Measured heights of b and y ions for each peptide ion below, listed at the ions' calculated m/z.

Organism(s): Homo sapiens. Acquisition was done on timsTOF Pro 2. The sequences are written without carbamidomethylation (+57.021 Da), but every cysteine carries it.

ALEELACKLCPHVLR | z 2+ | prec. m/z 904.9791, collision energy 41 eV
314.1711	550	b3
443.2137	818	b4
556.2977	999	b5
621.3831	724	y5
627.3348	934	b6
781.4138	796	y6
1182.6234	927	y9
1253.6605	362	y10

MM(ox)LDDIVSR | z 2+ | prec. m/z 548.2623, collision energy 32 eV
262.1510	245	y2
279.0832	516	b2
361.2194	224	y3
392.1672	254	b3
474.3035	405	y4
507.1942	199	b4
589.3304	396	y5
622.2211	234	b5
704.3574	839	y6
735.3052	325	b6
817.4414	999	y7
964.4768	257	y8

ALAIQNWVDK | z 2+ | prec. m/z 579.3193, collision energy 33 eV
256.1656	543	b3
369.2496	634	b4
547.2875	432	y4
661.3304	788	y5
789.3890	999	y6
896.4988	643	b8
902.4730	288	y7
973.5101	859	y8
1011.5258	144	b9

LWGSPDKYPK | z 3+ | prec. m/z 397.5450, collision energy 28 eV
244.1656	658	y2
300.1707	477	b2
374.2054	740	y6++
407.2289	711	y3
417.7214	744	y7++
446.2322	999	y8++
535.3239	535	y4
539.2719	493	y9++
650.3508	329	y5
656.3038	440	b6
747.4036	794	y6
891.4570	613	y8

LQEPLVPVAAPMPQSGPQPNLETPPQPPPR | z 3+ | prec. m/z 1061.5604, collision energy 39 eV
371.1925	999	b3
466.2773	401	y4
680.3978	790	b6
788.4413	423	y7
876.5189	584	b8
947.5560	497	b9
968.9974	501	y18++
1018.5931	305	b10
1083.0441	384	y20++
1154.0812	493	y22++
1246.6864	275	b12
1252.1417	380	y24++

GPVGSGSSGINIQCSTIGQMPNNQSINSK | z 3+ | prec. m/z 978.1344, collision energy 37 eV
234.1448	944	y2
254.1499	219	b3
348.1877	479	y3
395.7063	593	y7++
461.2718	980	y4
501.2542	999	y9++
542.2569	670	b7
548.3038	438	y5
566.7744	748	y10++
629.2889	730	b8
630.8037	711	y11++
659.3145	780	y12++
676.3624	648	y6
790.4053	338	y7
799.3945	707	b10
809.8963	989	y15++
904.4483	442	y8
913.4374	762	b11
953.9409	602	y17++
1001.5010	602	y9
1026.5215	401	b12
1132.5415	529	y10
1260.6001	287	y11
1317.6216	465	y12

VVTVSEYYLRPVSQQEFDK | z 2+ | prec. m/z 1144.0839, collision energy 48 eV
300.1918	999	b3
409.2082	628	y3
615.3348	576	b6
881.4000	728	y7
1233.6222	470	y10

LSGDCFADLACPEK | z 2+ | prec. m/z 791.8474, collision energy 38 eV
373.1718	787	b4
373.2082	999	y3
533.2025	775	b5
533.2388	908	y4
604.2759	587	y5
680.2708	321	b6
717.3600	781	y6
751.3079	581	b7
832.3869	957	y7
866.3349	581	b8
903.4241	260	y8
1050.4924	321	y9
1210.4867	297	b11
1307.5394	279	b12
1382.5715	436	y12

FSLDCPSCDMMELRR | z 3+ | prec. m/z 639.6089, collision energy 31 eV
418.2175	351	y6++
463.2187	184	b4
475.7310	492	y7++
647.7887	292	y10++
727.8040	254	y11++
785.3174	999	y12++
835.4277	131	y6
841.8595	522	y13++
885.3755	425	y14++

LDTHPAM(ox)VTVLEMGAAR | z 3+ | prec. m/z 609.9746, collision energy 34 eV
317.1932	107	y3
318.1610	412	b6++
374.2146	455	y4
391.6787	505	b7++
467.2249	265	b4
491.7368	439	b9++
505.2551	741	y5
564.2776	156	b5
634.2977	681	y6
635.3148	150	b6
681.3494	291	y13++
747.3818	999	y7
782.3502	222	b7
846.4502	322	y8
881.4186	205	b8
947.4979	224	y9
982.4662	283	b9
1081.5347	281	b10

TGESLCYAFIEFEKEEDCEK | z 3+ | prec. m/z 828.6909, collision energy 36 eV
288.1190	739	b3
488.2351	709	b5
551.2130	828	y4
648.2657	438	b6
728.3190	775	y11++
801.8533	999	y12++
837.3718	615	y13++
1055.4608	449	y16++
1066.4358	443	y8
1098.9768	922	y17++

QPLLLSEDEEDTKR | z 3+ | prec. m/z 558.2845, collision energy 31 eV
260.1479	903	y4++
511.2253	846	y8++
519.2885	999	y4
554.7413	784	y9++
611.2833	770	y10++
648.3311	464	y5
777.3737	239	y6
892.4007	545	y7
1021.4432	311	y8
1221.5593	454	y10

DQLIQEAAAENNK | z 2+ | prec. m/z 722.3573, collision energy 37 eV
244.0928	999	b2
261.1557	59	y2
357.1768	919	b3
575.2784	732	y5
717.3526	892	y7
846.3952	443	y8
940.4734	411	b9
974.4537	572	y9
1087.5378	898	y10
1183.5590	155	b11

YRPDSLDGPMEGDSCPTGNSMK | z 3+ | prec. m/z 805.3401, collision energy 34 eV
278.1533	308	y2
367.6787	999	y7++
479.2282	195	y4
501.2380	378	b9++
536.2497	430	y5
577.2343	408	y11++
631.2795	639	b11++
637.2974	384	y6
717.3037	530	b13++
734.3502	384	y7
755.8022	448	y14++
760.8198	530	b14++
784.3129	360	y15++
841.8264	356	y16++
847.3945	171	b7
894.3808	225	y8
904.4159	335	b8
1001.4687	347	b9
1132.5092	402	b10
1680.6628	174	b15